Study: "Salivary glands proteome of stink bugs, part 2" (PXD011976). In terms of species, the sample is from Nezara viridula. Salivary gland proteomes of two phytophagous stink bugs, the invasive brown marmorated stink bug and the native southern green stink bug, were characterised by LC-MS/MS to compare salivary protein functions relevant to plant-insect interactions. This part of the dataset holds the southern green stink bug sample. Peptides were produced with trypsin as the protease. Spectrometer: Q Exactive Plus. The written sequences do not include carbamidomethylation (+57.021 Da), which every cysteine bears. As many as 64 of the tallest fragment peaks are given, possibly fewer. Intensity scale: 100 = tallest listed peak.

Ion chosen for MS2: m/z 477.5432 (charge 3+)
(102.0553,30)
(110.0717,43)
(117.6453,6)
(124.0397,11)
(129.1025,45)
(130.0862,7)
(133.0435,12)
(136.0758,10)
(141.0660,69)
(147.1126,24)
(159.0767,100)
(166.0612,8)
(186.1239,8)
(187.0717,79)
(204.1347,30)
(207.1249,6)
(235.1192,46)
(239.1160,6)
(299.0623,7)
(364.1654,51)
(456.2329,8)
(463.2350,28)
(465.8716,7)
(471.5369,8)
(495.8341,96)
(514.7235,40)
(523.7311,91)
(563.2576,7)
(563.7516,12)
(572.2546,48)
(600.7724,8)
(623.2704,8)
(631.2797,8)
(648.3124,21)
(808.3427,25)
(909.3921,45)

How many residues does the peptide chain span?
Residues: 13.

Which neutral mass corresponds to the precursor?
1429.608 Da [(m/z − 1.00728) × 3].

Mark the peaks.
147.1126 [y1 +K]; 204.1347 [y2 +G]; 364.1654 [y3 +C]; 463.2350 [y4 +V]; 648.3124 [y6 +GQ]; 808.3427 [y7 +C]; 909.3921 [y8 +T]; 523.7311 [y9++ +H]; 572.2546 [y10++ +P]; 187.0717 [b2 +GE]; 623.2704 [b6]; 129.1025 [y1-H2O]; 130.0862 [y1-NH3]; 186.1239 [y2-H2O]; 631.2797 [y6-NH3]; 514.7235 [y9-H2O++]; 563.2576 [y10-H2O++]; 159.0767 [a2]; 471.5369 [precursor-H2O+++]; 207.1249 [int. PH-CO]; 235.1192 [int. PH]; 239.1160 [int. HT]; 102.0553 [E immonium]; 110.0717 [H immonium]; 133.0435 [C(cam) immonium]

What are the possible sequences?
{"GETPHTCGQVCGK": 0.99}

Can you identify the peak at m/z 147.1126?
The ion y1 gives the peak at m/z 147.1126; it corresponds to the last residue (K), charge 1+.

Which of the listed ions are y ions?
y1, y2, y3, y4, y6, y7, y8, y9 and y10.

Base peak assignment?
m/z 159.0767 is a2: the first 2 residues (GE), charge 1+, minus CO.

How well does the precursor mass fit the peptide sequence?
By calculation the m/z is 477.5432, which means an error of 0.0 ppm.